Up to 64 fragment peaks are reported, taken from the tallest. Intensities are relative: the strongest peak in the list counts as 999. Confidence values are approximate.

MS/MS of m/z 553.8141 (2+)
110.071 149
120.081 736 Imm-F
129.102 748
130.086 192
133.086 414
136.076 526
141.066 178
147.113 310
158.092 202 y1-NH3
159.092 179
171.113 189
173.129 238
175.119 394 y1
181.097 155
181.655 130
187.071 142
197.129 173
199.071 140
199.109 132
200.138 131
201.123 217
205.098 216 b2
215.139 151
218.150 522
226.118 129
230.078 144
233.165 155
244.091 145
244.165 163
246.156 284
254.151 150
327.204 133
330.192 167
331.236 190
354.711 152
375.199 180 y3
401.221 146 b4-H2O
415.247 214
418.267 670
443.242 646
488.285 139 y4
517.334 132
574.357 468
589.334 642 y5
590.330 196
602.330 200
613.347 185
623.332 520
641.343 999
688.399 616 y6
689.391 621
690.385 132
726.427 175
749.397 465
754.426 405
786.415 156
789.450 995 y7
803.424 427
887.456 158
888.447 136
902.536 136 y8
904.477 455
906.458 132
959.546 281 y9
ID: FGLTVTLAER 0.99
Elemental formula: C50H83N13O15 | Error: +0.4 ppm | Share of listed intensity explained: 25% | Taxon: Mycobacterium tuberculosis
Likely also present: KWGAPTITNDGVSIAK (3+, m/z 553.30): 147.11 is y1, 218.15 is y2, 331.24 is y3, 418.27 is y4, 443.24 is b4, 517.33 is y5, 574.36 is y6, 641.34 is b6, 754.43 is b7, 803.42 is y8, 904.48 is y9

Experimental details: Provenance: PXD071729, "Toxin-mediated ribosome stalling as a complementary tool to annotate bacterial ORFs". Biological source: Mycobacterium tuberculosis H37Rv. Digestion enzyme: trypsin. Note that the instrument was Orbitrap Eclipse.